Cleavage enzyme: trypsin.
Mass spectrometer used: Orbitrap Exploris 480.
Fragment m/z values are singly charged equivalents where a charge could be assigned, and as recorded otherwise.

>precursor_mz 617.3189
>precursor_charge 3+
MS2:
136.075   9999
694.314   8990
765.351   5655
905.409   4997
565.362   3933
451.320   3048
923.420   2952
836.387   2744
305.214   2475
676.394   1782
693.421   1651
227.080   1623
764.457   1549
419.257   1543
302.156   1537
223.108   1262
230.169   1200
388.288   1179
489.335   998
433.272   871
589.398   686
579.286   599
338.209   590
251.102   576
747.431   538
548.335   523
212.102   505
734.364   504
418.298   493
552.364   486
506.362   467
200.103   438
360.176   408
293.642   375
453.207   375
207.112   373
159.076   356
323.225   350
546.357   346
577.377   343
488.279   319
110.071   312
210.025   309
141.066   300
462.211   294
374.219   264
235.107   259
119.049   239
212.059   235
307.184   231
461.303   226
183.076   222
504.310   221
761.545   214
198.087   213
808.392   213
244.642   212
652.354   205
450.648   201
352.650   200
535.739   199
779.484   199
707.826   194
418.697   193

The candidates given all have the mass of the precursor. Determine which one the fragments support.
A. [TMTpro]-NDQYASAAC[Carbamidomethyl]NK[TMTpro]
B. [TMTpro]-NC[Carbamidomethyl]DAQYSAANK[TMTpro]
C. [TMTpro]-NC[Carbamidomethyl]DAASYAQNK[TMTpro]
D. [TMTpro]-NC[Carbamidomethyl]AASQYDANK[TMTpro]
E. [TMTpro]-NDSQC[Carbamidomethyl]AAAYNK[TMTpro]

C, peptide [TMTpro]-NC[Carbamidomethyl]DAASYAQNK[TMTpro].

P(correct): 0.99
Ion assignments: 136.08: immonium Y, 141.07: AS-H2O internal, 159.08: AS internal, 200.10: AQ internal, 207.11: YA-CO internal, 223.11: SY-CO internal, 235.11: YA internal, 251.10: SY internal, 305.21: tag ion, 374.22: y4-NH3^2, 419.26: b1, 451.32: y1, 548.34: y2-NH3, 565.36: y2, 579.29: b2, 676.39: y3-NH3, 693.42: y3, 694.31: b3, 707.83: y10-NH3^2, 747.43: y4-NH3, 764.46: y4, 765.35: b4, 808.39: a5, 836.39: b5, 905.41: b6-H2O, 923.42: b6